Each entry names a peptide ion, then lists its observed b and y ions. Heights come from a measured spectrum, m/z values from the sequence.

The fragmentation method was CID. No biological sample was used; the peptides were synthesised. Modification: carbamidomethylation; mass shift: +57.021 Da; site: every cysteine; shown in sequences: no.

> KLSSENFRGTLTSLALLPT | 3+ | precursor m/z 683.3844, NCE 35
217.118 -> 84 "y(2)"
242.186 -> 1 "b(2)"
273.150 -> 1 "b(5)^2"
329.218 -> 1 "b(3)"
330.172 -> 14 "b(6)^2"
330.202 -> 14 "y(3)"
403.706 -> 1 "b(7)^2"
416.250 -> 1 "b(4)"
443.286 -> 1 "y(4)"
481.756 -> 1 "b(8)^2"
510.267 -> 1 "b(9)^2"
514.324 -> 2 "y(5)"
545.293 -> 1 "b(5)"
560.791 -> 1 "b(10)^2"
617.333 -> 4 "b(11)^2"
621.874 -> 2 "y(12)^2"
627.408 -> 2 "y(6)"
659.336 -> 6 "b(6)"
667.857 -> 4 "b(12)^2"
695.409 -> 1 "y(13)^2"
711.373 -> 3 "b(13)^2"
714.440 -> 1 "y(7)"
752.430 -> 1 "y(14)^2"
767.915 -> 6 "b(14)^2"
803.433 -> 21 "b(15)^2"
806.404 -> 1 "b(7)"
815.487 -> 1 "y(8)"
816.951 -> 1 "y(15)^2"
859.975 -> 100 "b(16)^2"
860.467 -> 99 "y(16)^2"
903.983 -> 1 "y(17)^2"
916.517 -> 9 "b(17)^2"
928.571 -> 1 "y(9)"
960.525 -> 1 "y(18)^2"
962.505 -> 1 "b(8)"
965.044 -> 3 "b(18)^2"
1019.527 -> 1 "b(9)"
1029.619 -> 1 "y(10)"
1086.641 -> 1 "y(11)"
1120.575 -> 1 "b(10)"
1233.659 -> 1 "b(11)"
1334.706 -> 1 "b(12)"
1503.853 -> 1 "y(14)"

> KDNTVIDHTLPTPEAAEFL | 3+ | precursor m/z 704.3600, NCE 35
244.129 -> 1 "b(2)"
279.170 -> 9 "y(2)"
408.213 -> 2 "y(3)"
462.233 -> 1 "b(8)^2"
479.250 -> 1 "y(4)"
512.757 -> 1 "b(9)^2"
550.287 -> 1 "y(5)"
558.288 -> 1 "b(5)"
569.299 -> 12 "b(10)^2"
617.825 -> 1 "b(11)^2"
663.340 -> 1 "y(12)^2"
668.349 -> 10 "b(12)^2"
671.372 -> 1 "b(6)"
679.330 -> 1 "y(6)"
776.383 -> 2 "y(7)"
777.396 -> 2 "y(14)^2"
781.396 -> 5 "b(14)^2"
786.399 -> 1 "b(7)"
816.915 -> 5 "b(15)^2"
852.434 -> 14 "b(16)^2"
877.430 -> 1 "y(8)"
877.454 -> 1 "y(16)^2"
916.955 -> 100 "b(17)^2"
934.475 -> 2 "y(17)^2"
974.483 -> 3 "y(9)"
990.489 -> 54 "b(18)^2"
991.989 -> 16 "y(18)^2"
1024.506 -> 1 "b(9)"
1087.567 -> 1 "y(10)"
1137.590 -> 1 "b(10)"

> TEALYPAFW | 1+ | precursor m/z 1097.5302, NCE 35
352.166 -> 10 "y(2)"
415.219 -> 1 "b(4)"
423.203 -> 1 "y(3)"
520.255 -> 100 "y(4)"
578.282 -> 5 "b(5)"
675.335 -> 2 "b(6)"
683.319 -> 20 "y(5)"
746.372 -> 7 "b(7)"
796.403 -> 4 "y(6)"
867.440 -> 4 "y(7)"
893.440 -> 48 "b(8)"
996.483 -> 1 "y(8)"

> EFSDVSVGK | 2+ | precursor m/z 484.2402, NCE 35
147.113 -> 1 "y(1)"
204.134 -> 21 "y(2)"
245.155 -> 1 "y(5)^2"
277.118 -> 3 "b(2)"
303.203 -> 10 "y(3)"
346.185 -> 14 "y(7)^2"
364.150 -> 1 "b(3)"
390.235 -> 100 "y(4)"
419.719 -> 1 "y(8)^2"
489.303 -> 13 "y(5)"
578.246 -> 1 "b(5)"
604.330 -> 10 "y(6)"
665.278 -> 1 "b(6)"
691.362 -> 18 "y(7)"
764.346 -> 1 "b(7)"
821.368 -> 1 "b(8)"
838.430 -> 1 "y(8)"

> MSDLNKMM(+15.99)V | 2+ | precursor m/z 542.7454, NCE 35
219.080 -> 4 "b(2)"
265.122 -> 20 "y(2)"
334.107 -> 2 "b(3)"
345.168 -> 1 "b(6)^2"
376.196 -> 9 "y(6)^2"
396.162 -> 3 "y(3)"
447.191 -> 2 "b(4)"
477.225 -> 7 "y(8)^2"
484.206 -> 100 "b(8)^2"
524.257 -> 52 "y(4)"
561.234 -> 2 "b(5)"
638.300 -> 4 "y(5)"
689.329 -> 2 "b(6)"
751.384 -> 1 "y(6)"
820.369 -> 14 "b(7)"
866.411 -> 3 "y(7)"
953.443 -> 2 "y(8)"
967.405 -> 4 "b(8)"

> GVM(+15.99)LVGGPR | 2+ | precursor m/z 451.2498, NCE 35
157.097 -> 4 "b(2)"
175.119 -> 1 "y(1)"
243.145 -> 1 "y(5)^2"
272.172 -> 5 "y(2)"
299.687 -> 1 "y(6)^2"
304.133 -> 23 "b(3)"
329.193 -> 30 "y(3)"
373.205 -> 94 "y(7)^2"
386.215 -> 100 "y(4)"
417.217 -> 20 "b(4)"
422.739 -> 1 "y(8)^2"
485.283 -> 30 "y(5)"
516.285 -> 66 "b(5)"
573.307 -> 23 "b(6)"
598.367 -> 33 "y(6)"
630.328 -> 4 "b(7)"
727.381 -> 1 "b(8)"
745.403 -> 21 "y(7)"